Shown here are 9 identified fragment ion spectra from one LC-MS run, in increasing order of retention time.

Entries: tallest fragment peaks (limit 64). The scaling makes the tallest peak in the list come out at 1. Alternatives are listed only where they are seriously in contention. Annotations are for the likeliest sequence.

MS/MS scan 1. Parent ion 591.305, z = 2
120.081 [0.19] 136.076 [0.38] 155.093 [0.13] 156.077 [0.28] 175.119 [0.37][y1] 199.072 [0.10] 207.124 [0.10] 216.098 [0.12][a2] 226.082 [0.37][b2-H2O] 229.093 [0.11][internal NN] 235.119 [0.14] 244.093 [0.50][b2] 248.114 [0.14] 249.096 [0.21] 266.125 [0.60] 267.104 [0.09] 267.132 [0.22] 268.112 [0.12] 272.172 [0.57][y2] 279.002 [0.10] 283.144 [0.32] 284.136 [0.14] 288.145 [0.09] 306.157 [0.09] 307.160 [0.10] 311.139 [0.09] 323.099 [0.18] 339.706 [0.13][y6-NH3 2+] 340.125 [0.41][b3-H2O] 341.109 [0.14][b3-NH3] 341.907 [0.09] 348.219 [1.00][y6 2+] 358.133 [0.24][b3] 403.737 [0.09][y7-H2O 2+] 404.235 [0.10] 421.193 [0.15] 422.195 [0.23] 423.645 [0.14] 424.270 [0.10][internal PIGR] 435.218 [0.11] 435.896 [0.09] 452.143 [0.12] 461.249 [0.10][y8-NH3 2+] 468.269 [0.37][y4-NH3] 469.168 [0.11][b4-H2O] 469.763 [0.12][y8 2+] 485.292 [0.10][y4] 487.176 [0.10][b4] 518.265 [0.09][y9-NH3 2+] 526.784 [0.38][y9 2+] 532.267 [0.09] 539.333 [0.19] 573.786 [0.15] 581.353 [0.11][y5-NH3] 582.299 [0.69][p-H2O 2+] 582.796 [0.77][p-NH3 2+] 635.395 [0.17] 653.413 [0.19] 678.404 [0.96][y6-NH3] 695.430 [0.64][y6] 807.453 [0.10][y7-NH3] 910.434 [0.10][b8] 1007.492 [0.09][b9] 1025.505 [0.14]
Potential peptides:
- ENNEPIGRPR (very strong)
Modifications: none
Cleavages seen: 7 of 9

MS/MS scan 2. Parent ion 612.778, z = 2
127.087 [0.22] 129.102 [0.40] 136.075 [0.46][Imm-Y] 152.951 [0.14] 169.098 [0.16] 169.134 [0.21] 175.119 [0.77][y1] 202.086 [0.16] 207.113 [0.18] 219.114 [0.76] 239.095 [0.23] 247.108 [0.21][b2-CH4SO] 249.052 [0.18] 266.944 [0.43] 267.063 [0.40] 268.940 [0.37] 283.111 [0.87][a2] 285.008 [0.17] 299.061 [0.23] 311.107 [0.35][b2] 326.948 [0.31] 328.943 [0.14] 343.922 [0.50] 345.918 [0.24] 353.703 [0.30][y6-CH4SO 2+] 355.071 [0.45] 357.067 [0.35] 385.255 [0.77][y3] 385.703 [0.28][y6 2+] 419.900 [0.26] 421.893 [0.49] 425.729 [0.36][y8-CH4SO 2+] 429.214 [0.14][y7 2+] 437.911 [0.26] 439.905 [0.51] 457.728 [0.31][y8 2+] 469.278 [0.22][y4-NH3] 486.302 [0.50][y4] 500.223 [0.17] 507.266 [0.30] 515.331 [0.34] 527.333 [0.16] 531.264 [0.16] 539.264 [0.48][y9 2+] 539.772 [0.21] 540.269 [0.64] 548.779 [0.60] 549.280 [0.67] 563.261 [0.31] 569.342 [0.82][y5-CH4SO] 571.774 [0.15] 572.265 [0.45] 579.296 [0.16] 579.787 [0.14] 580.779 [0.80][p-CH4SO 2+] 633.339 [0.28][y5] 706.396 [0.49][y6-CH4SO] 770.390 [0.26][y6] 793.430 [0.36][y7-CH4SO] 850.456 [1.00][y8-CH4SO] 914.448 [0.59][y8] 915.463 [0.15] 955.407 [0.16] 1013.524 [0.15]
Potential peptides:
- M(ox)YGSHM(ox)TPLR (very strong)
Modifications: oxidation on M1 and oxidation on M6
Cleavages seen: 8 of 9

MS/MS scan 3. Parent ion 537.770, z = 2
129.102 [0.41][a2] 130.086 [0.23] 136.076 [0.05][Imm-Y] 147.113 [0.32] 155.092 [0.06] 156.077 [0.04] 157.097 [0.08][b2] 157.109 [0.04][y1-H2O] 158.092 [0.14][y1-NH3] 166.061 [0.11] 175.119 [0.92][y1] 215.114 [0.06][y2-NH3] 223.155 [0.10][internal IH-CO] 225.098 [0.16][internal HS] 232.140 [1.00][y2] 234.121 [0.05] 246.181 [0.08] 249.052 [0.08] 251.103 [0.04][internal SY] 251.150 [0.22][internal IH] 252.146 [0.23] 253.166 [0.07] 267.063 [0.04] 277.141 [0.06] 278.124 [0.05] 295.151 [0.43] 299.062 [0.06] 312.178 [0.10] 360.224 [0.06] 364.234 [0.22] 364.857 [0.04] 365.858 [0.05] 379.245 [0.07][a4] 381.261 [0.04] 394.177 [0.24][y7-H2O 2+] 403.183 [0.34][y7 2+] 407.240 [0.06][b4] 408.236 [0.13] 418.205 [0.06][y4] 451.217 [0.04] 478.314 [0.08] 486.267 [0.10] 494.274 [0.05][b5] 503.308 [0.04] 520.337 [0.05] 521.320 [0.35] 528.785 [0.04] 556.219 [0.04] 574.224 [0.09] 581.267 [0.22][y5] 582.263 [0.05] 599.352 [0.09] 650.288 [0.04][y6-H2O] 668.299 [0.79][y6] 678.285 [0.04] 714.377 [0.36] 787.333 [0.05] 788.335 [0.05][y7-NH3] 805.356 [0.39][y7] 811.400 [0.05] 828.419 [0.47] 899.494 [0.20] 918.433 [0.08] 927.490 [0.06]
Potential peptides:
- GVIHSYADGR (very strong)
Modifications: none
Cleavages seen: 7 of 9

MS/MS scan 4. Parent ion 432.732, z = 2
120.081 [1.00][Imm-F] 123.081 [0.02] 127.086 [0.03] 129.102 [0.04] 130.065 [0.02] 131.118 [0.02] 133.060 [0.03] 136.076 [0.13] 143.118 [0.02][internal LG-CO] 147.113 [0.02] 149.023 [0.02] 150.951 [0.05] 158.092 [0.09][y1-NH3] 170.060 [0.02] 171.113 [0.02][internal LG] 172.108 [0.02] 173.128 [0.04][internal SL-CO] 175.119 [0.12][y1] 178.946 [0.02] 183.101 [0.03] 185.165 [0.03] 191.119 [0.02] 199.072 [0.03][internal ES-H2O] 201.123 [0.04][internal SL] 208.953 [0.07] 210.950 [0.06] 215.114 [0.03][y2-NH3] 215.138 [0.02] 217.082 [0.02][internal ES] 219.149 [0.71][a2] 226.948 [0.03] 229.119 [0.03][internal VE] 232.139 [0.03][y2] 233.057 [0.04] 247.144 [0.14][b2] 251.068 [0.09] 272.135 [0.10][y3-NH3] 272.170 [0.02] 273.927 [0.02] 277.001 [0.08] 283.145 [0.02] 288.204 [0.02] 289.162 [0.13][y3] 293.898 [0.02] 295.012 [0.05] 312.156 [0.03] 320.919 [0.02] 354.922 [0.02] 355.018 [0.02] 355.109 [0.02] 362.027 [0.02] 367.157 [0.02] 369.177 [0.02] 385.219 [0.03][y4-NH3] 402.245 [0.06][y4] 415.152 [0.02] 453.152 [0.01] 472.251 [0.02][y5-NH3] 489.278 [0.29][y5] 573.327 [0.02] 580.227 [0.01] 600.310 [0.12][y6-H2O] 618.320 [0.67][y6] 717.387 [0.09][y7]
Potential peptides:
- FVESLGGR (very strong)
Modifications: none
Cleavages seen: 7 of 7

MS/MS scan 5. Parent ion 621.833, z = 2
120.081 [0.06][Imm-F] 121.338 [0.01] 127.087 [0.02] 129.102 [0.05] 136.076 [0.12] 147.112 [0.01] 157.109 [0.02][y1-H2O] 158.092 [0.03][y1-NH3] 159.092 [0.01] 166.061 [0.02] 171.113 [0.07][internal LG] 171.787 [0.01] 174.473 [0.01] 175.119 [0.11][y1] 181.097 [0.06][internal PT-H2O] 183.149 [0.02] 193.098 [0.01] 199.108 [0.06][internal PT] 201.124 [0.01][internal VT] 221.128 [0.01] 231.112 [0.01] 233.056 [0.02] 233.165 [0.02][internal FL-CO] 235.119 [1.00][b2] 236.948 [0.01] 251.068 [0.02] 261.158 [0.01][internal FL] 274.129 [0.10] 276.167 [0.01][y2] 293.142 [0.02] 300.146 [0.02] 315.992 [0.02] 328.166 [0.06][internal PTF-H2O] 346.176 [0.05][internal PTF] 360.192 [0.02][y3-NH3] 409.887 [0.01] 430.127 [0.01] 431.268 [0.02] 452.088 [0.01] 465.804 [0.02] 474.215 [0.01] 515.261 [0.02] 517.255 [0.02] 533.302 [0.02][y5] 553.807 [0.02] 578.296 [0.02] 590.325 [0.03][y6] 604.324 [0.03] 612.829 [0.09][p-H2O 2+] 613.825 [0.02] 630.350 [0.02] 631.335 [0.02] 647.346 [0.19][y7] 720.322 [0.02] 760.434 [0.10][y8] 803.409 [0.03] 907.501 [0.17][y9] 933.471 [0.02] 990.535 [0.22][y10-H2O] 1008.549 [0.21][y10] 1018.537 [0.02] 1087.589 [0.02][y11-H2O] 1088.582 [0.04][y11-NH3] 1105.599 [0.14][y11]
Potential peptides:
- HPTFLGGGVTTR (very strong)
Modifications: none
Cleavages seen: 9 of 11

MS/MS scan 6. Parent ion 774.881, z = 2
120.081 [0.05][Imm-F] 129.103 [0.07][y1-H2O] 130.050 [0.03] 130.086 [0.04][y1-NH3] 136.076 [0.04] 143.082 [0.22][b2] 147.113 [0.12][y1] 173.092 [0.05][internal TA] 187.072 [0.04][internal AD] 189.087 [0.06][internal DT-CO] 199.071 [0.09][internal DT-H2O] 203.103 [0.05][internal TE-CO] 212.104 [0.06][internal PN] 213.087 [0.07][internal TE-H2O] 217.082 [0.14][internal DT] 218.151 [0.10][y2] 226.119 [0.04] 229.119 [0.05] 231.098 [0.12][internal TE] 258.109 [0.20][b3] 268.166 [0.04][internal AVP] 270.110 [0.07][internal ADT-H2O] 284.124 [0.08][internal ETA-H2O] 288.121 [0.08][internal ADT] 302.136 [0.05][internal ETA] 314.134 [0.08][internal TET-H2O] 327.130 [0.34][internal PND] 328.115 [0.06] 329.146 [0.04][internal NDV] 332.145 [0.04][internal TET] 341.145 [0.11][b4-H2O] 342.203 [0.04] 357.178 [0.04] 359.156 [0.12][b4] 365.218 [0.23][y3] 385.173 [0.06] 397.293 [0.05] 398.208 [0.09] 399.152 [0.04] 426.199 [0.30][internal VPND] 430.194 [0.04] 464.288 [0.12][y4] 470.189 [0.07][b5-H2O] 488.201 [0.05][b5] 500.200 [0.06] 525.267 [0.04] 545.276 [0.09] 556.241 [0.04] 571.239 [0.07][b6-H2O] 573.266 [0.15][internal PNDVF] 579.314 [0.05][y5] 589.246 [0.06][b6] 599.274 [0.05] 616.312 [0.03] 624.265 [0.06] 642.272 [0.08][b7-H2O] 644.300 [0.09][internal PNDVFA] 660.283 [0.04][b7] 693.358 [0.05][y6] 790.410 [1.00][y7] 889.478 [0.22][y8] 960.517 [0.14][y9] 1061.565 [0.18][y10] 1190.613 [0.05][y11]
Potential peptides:
- AADTETAVPNDVFAK (very strong)
Modifications: none
Cleavages seen: 13 of 14

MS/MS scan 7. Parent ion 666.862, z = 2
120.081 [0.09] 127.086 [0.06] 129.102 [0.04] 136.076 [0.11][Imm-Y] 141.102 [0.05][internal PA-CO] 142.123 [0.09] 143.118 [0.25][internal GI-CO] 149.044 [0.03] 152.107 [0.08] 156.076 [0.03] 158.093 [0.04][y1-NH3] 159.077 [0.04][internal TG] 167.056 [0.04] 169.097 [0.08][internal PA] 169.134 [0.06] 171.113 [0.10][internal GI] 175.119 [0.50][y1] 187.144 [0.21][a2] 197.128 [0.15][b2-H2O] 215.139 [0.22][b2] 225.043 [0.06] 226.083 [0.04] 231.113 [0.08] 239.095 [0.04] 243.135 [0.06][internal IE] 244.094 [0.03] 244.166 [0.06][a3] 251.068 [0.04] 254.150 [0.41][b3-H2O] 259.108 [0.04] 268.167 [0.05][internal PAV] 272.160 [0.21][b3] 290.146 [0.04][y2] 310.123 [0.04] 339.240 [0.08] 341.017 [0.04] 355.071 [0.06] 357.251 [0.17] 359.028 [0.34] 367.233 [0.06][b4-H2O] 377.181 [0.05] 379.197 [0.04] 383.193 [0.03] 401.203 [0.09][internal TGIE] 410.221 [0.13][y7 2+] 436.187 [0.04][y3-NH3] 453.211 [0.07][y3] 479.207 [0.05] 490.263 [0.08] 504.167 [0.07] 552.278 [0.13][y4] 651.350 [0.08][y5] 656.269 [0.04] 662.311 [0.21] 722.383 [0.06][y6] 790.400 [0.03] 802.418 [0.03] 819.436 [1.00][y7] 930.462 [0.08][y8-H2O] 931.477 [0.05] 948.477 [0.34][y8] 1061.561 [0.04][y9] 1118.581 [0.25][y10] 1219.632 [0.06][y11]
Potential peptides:
- LTGIEPAVVYDR (very strong)
Modifications: none
Cleavages seen: 11 of 11

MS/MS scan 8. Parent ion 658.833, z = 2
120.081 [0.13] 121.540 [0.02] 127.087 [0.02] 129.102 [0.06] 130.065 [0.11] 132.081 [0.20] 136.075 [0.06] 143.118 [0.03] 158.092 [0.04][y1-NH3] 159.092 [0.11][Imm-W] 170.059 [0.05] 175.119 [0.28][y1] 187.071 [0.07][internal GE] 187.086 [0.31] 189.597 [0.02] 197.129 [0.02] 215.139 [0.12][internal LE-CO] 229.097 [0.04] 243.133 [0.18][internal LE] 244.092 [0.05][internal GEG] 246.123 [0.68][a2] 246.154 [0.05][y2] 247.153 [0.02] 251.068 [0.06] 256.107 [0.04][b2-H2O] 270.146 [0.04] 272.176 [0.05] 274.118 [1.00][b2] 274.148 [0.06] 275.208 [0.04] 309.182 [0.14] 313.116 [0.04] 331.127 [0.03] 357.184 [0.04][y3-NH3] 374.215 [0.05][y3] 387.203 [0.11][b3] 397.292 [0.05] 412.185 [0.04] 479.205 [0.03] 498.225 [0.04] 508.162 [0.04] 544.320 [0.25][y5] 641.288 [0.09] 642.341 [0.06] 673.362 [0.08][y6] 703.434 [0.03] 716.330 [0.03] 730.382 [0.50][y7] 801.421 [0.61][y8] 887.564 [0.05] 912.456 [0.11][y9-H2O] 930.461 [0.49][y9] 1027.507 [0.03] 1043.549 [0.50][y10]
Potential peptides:
- SWLEAGEGLQAR (very strong)
Modifications: none
Cleavages seen: 9 of 11

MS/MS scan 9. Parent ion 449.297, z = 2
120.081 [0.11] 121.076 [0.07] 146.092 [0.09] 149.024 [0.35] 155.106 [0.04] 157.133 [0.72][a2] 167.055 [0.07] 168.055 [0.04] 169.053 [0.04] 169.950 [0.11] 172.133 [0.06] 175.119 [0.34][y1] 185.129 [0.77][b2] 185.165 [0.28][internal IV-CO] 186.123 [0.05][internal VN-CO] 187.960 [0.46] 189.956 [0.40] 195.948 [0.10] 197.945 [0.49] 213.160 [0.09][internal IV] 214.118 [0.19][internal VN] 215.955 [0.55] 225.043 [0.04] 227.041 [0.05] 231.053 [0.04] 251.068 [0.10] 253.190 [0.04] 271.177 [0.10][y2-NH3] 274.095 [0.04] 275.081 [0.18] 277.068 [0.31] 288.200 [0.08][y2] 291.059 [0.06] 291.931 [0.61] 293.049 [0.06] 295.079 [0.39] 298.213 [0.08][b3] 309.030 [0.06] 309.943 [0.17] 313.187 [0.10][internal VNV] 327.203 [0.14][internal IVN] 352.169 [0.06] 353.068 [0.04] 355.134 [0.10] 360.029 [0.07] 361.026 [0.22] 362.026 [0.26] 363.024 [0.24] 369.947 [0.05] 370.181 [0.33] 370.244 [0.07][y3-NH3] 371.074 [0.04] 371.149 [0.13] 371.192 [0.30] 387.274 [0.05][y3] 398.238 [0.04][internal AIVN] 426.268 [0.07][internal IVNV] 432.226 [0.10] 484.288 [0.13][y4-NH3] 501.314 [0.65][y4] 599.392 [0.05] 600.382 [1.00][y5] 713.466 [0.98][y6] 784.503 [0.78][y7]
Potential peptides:
- IAIVNVLR (very strong)
Modifications: none
Cleavages seen: 7 of 7

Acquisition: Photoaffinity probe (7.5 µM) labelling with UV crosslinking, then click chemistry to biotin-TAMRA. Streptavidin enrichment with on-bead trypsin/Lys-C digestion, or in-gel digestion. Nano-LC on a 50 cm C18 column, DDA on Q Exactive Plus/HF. Digest: trypsin.